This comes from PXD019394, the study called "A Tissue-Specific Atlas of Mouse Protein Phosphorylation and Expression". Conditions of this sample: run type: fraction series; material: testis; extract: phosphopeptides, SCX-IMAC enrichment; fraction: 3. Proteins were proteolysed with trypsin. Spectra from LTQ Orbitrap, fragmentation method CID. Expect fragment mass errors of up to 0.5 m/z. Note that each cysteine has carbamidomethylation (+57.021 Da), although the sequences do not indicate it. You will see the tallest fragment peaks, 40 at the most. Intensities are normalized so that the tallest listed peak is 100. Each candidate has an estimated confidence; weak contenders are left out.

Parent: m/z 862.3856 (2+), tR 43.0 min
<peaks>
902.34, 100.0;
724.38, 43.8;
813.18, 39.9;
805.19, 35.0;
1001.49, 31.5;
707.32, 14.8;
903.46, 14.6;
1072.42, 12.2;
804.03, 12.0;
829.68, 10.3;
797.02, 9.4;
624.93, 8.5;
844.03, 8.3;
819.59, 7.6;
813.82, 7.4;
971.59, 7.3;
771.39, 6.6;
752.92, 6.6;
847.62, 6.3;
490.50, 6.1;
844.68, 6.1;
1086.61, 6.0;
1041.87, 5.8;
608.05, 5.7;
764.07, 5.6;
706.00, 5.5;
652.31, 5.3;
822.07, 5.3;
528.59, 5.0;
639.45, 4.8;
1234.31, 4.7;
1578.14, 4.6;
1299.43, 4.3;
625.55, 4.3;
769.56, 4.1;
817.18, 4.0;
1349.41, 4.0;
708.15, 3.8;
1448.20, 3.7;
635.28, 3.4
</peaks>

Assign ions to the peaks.
624.93 -> b6-H3PO4, 635.28 -> b5-NH3, 652.31 -> b5, 706.00 -> b6-NH3, 724.38 -> b7-H3PO4, 804.03 -> b7-H2O, 805.19 -> y7, 813.18 -> p-H3PO4^2, 822.07 -> b7, 902.34 -> y8, 903.46 -> y8 13C, 1001.49 -> y9, 1072.42 -> y10, 1234.31 -> b11, 1299.43 -> y12, 1349.41 -> b12

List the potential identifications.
{"S[Phospho]PCNLAVPSEVDVEK": "confident"}

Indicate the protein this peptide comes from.
Transcription factor SPT20 homolog (Supt20h, Q7TT00), residues 296 to 310 (shared; other genes: 1).

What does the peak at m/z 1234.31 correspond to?
mz=1234.31; ion=b11; description=the first 11 residues (SPCNLAVPSEV), charge 1+